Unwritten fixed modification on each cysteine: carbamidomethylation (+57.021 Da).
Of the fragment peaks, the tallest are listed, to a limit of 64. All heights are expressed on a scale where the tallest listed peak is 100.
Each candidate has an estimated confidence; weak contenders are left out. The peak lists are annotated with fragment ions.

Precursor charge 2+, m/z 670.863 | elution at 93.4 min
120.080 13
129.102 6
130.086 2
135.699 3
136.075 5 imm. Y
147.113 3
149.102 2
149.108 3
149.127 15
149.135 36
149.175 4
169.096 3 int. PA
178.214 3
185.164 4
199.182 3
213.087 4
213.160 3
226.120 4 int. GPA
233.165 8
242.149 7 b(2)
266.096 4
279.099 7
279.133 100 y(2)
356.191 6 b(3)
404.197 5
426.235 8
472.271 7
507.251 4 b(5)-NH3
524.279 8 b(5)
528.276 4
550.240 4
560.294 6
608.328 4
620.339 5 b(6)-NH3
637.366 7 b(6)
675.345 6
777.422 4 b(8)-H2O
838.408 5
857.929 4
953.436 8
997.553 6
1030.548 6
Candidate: LQNPAITGPAVPY - moderate
Neutral mass: 1339.711 Da

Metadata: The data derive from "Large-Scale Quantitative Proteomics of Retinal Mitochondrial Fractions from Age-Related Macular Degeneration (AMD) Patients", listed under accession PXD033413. The sample under study is from Homo sapiens. Sample conditions: material: retinal pigment epithelium, organelle-enriched fraction; clinical group: no AMD (Minnesota Grading System stage 1). Enzyme used for proteolysis: trypsin. Acquisition instrument: Orbitrap Fusion Lumos.